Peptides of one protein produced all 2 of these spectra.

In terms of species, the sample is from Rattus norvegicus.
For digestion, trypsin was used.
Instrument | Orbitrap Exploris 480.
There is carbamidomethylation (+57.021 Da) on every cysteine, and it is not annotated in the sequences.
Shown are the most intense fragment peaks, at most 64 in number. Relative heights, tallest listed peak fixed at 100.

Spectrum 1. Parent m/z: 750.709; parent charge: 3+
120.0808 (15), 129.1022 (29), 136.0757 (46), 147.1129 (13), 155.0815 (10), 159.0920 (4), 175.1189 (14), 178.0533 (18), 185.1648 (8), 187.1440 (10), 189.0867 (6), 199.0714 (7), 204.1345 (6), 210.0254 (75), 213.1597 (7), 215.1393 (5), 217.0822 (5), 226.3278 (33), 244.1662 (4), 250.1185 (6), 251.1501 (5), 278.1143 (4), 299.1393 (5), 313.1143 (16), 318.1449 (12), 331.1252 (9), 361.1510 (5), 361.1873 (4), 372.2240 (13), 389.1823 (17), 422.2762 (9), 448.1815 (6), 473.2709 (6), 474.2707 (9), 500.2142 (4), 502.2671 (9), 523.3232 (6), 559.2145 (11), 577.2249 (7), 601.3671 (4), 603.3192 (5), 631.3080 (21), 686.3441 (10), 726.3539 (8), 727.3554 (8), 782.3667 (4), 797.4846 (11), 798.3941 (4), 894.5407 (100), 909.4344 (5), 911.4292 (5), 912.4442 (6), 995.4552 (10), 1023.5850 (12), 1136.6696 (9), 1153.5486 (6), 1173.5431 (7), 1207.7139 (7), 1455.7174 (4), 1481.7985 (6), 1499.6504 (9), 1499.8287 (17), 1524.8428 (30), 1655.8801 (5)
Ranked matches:
* ESNYTMPGYALEPPVKTPAGK | 99%
Fragment annotation: {"y9": 894.5407, "imm. Y": 136.0757, "y15": 1524.8428, "y1-H2O": 129.1022, "PGYALE internal": 631.3080, "PGYA internal": 389.1823, "b3-H2O": 313.1143, "y1": 147.1129, "y4": 372.2240, "y10": 1023.5850, "PGY internal": 318.1449, "y8": 797.4846, "PGYAL internal": 502.2671, "b3": 331.1252, "y11": 1136.6696, "PPVK internal": 422.2762, "b5-H2O": 577.2249, "y12": 1207.7139, "b2-H2O": 199.0714, "a2": 189.0867, "PPVKT internal": 523.3232, "y5": 473.2709, "y2": 204.1345, "y16": 1655.8801, "b2": 217.0822, "y6": 601.3671}

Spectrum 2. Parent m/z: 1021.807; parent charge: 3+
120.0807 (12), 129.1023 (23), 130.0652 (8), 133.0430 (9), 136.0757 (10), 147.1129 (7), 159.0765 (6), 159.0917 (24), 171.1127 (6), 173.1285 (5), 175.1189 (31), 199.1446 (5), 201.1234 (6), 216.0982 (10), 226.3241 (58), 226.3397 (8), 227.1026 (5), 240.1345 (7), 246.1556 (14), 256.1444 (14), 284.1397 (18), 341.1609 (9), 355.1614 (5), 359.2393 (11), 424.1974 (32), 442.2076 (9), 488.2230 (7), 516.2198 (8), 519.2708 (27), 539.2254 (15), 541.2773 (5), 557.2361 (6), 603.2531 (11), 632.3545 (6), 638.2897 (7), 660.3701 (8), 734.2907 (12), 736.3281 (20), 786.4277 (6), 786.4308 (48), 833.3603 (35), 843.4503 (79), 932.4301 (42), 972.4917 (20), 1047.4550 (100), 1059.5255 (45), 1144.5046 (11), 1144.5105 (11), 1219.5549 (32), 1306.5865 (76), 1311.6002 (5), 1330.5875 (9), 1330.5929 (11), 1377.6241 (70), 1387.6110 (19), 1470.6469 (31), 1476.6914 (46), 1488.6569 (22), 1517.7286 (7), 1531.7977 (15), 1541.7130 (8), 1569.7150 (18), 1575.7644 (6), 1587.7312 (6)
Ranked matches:
* ASYGHSMVVDPWGTVVASCSEGPGLCLAR | 99%
Fragment annotation: {"b10": 1047.4550, "y8": 843.4503, "y12": 1306.5865, "y13": 1377.6241, "y14": 1476.6914, "y10": 1059.5255, "b9": 932.4301, "b8": 833.3603, "y11": 1219.5549, "b14-H2O": 1470.6469, "y1": 175.1189, "y4": 519.2708, "imm. W": 159.0917, "b14": 1488.6569, "y9": 972.4917, "b13": 1387.6110, "b15-H2O": 1569.7150, "PW internal": 284.1397, "y2": 246.1556, "PW-CO internal": 256.1444, "b7": 734.2907, "b11": 1144.5105, "y3": 359.2393, "b6": 603.2531, "imm. Y": 136.0757, "PWG internal": 341.1609, "imm. C(cam)": 133.0430, "b12": 1330.5875, "PWGT internal": 442.2076, "b5": 516.2198, "a5": 488.2230, "VA internal": 171.1127, "y7": 786.4277, "TV internal": 201.1234, "y5": 632.3545, "b2": 159.0765, "b15": 1587.7312, "y15": 1575.7644, "PWGTV internal": 541.2773, "TV-CO internal": 173.1285, "VV internal": 199.1446}

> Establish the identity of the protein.
Deaminated glutathione amidase (Nit1, Q7TQ94).

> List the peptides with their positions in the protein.
ESNYTMPGYALEPPVKTPAGK (178-198), ASYGHSMVVDPWGTVVASCSEGPGLCLAR (268-296).

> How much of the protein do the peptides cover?
They cover 50 of 327 residues (15%).